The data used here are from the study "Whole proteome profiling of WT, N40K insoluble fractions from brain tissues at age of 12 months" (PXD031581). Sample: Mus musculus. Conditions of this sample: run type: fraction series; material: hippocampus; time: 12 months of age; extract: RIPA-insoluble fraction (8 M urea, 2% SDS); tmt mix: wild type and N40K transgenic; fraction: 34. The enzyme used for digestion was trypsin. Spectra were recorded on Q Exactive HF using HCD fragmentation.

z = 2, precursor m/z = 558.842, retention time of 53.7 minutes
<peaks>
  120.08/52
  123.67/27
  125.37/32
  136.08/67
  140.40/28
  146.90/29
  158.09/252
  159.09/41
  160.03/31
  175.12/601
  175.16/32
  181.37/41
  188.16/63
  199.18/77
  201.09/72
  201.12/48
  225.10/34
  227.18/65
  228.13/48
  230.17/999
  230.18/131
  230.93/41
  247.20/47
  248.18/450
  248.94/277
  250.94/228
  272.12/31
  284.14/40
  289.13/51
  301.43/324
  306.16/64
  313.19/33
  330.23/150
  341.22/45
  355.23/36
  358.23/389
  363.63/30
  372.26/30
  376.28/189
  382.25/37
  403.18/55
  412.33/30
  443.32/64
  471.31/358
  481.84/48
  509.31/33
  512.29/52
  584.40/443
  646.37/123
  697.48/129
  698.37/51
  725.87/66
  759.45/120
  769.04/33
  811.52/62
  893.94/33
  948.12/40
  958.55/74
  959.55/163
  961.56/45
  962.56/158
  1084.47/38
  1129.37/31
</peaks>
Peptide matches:
  [+229.1629]-QLLLNMR (firm, 99%)
Chemical formula: C46[13C]4H90N13[15N]O12S; Intensity explained: 52%; Bonds covered: 6 of 6; Source protein: Tyrosine-protein phosphatase non-receptor type 2 (Ptpn2, Q06180); Organism: Mus musculus; Residues the ladder does not order: none
Fragment annotation:
ion	m/z
y1-NH3	158.09
y1	175.12
cleaved tag	230.17
y2-NH3	289.13
y2	306.16
a1	330.23
internal LLN	341.22
b1	358.23
y3-NH3	403.18
a2	443.32
b2	471.31
b3	584.40
y5	646.37
b4	697.48
y6	759.45
b5	811.52